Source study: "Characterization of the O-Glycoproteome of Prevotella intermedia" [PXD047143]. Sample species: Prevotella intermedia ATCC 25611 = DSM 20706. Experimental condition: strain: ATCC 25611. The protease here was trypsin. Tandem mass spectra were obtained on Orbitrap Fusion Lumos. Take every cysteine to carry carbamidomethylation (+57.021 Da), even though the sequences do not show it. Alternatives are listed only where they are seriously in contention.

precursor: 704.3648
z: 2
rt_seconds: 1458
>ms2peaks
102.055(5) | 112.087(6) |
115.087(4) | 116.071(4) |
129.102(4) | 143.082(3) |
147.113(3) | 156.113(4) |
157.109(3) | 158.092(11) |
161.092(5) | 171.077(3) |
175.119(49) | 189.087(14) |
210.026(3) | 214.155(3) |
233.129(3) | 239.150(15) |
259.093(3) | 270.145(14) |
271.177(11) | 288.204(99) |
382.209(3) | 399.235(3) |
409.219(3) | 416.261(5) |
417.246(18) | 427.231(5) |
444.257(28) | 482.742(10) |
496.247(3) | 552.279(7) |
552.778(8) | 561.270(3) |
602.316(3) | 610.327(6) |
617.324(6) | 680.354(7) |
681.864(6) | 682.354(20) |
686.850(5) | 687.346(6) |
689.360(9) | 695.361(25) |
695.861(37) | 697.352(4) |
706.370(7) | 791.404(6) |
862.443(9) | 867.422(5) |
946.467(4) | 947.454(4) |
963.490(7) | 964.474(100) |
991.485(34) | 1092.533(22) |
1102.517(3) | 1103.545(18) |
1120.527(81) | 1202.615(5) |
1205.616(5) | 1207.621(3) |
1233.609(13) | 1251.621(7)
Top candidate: STVRPYSAEELR
Est. probability: 99%
Modifications: none | Formula: C60H98N18O21 | Monoisotopic mass: 1406.7154 Da | Precursor mass error: -0.2 ppm | Matched intensity: 85% | Backbone bonds with an ion: 8 of 11 | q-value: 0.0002 | Measured neutral mass: 1406.715 Da
Fragment matches: y1 at 175.119 | y2 at 288.204 | y3 at 417.246 | y5 at 617.324 | y7 at 867.422 | y8 at 964.474 | y8++ at 482.742 | y10++ at 610.327 | b2 at 189.087 | b4 at 444.257 | b7 at 791.404 | b8 at 862.443 | b9 at 991.485 | b9++ at 496.247 | b10 at 1120.527 | b11 at 1233.609 | y1-H2O at 157.109 | y1-NH3 at 158.092 | y2-NH3 at 271.177 | y3-H2O at 399.235 | y8-H2O at 946.467 | y8-NH3 at 947.454 | y9-NH3 at 1103.545 | y9-NH3++ at 552.279 | y10-NH3 at 1202.615 | b2-H2O at 171.077 | b3-H2O at 270.145 | b4-NH3 at 427.231 | b6-NH3 at 687.346 | b10-H2O at 1102.517 | a2 at 161.092 | a4 at 416.261 | a9 at 963.490 | a10 at 1092.533 | a11 at 1205.616 | parent-H2O++ at 695.361 | int. EE at 259.093 | imm E at 102.055 | imm R-NH3 at 112.087 | y9-NH3++ isotope at 552.778 | parent-H2O++ isotope at 695.861